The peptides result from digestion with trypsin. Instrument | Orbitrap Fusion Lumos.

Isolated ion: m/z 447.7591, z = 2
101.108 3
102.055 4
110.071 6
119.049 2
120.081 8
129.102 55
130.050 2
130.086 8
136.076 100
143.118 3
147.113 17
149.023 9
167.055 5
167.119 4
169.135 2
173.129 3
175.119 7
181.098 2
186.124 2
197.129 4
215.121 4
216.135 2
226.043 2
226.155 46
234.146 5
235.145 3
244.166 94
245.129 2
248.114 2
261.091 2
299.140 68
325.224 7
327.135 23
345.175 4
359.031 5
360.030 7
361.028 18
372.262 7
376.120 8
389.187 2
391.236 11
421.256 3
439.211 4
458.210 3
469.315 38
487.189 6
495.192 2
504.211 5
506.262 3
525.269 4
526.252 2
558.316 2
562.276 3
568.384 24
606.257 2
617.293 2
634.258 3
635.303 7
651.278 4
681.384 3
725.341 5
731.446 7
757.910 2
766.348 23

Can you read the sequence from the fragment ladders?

The neutral mass is 893.504 Da for the 2+ precursor at m/z 447.7591.

Start at 19.018 (water plus a proton) and follow the y series from the C-terminus:
y1 147.113: +128.095 = K
y2 244.166: +97.053 = P
y3 372.262: +128.096 = K
y4 469.315: +97.053 = P
y5 568.384: +99.069 = V
y6 731.446: +163.062 = Y
Subtracting the last y ion from MH+: 163.06 = Y

YYVPKPK is the matched peptide, and its calculated mass is 893.501 Da.

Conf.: confident, 99%
Peak annotations:
147.113: y1
244.166: y2
372.262: y3
469.315: y4
568.384: y5
731.446: y6
327.135: b2
129.102: y1-H2O
130.086: y1-NH3
226.155: y2-H2O
299.140: a2
169.135: internal-VP-CO
197.129: internal-VP
325.224: internal-VPK
101.108: immonium K
136.076: immonium Y